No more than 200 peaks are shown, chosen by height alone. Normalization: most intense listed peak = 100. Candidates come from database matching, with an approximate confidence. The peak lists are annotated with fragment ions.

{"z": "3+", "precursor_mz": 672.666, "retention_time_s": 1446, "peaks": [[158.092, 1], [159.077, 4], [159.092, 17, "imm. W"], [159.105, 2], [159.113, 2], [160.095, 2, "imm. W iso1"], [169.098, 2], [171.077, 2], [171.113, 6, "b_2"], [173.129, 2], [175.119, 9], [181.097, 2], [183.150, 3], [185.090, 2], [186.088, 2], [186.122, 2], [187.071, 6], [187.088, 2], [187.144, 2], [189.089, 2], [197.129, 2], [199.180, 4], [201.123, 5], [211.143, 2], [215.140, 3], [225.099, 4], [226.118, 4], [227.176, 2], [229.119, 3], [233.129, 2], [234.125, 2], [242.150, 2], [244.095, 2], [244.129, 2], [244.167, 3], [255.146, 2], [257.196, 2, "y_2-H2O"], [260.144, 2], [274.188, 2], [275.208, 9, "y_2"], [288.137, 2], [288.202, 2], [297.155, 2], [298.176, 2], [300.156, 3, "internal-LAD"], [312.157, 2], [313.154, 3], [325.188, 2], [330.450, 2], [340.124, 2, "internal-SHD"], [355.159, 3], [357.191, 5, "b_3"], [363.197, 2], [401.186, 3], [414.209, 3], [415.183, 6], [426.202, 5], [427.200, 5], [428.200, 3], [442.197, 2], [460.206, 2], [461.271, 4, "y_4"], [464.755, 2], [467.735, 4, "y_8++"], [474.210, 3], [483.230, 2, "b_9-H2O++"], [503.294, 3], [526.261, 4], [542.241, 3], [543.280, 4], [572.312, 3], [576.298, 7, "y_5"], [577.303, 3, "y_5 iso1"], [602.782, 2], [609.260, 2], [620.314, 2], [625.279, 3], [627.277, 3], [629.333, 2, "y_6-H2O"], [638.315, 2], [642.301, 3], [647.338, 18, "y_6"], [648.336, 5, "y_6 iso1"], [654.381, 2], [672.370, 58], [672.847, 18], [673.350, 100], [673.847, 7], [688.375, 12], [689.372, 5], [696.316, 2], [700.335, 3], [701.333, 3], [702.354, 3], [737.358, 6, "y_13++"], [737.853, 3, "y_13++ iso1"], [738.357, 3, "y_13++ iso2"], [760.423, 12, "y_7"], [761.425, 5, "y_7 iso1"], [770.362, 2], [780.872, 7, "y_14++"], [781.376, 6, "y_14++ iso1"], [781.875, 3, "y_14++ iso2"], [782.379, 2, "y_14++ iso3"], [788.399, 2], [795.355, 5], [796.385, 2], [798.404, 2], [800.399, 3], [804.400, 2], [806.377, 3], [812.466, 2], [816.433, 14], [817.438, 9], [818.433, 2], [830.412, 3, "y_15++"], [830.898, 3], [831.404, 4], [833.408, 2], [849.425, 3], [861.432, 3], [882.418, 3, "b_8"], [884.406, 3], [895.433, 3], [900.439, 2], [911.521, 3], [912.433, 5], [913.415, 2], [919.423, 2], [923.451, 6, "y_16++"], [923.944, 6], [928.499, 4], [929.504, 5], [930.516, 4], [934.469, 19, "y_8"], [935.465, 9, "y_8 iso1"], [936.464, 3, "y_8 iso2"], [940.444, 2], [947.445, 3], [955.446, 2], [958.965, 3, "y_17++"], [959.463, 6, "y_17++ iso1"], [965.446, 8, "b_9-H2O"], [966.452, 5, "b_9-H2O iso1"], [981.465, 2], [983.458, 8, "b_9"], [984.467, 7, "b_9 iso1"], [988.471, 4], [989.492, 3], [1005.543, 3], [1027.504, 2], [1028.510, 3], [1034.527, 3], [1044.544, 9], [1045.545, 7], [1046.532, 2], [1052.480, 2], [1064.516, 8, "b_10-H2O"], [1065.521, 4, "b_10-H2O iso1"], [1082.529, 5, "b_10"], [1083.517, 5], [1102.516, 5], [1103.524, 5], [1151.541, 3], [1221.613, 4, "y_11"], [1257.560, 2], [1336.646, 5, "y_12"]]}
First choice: VAWVSHDSTVC[+71.0371]LADADKK (highly likely)
Modified residues: propionamide on C11 | Chemical formula: C87H138N24O29S | Calculated mass: 2014.9782 Da | Explained intensity: 30% | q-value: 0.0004 | From protein: Actin-related protein 2/3 complex subunit 1B (ARPC1B, O15143) | Measured neutral mass: 2014.976 Da | Stretches of unproven order: A15-D16

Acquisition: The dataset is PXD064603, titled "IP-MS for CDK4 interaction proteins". Taxon: Homo sapiens. The sample: strain: HEK-293T; material: cells; genotype: Flag-CDK4 overexpression; treatment: anti-Flag immunoprecipitation; time: 48 h after transfection; extract: Flag M2-agarose pull-down, SDS-PAGE. Protease: trypsin. Run on Orbitrap Fusion Lumos, fragmented with HCD.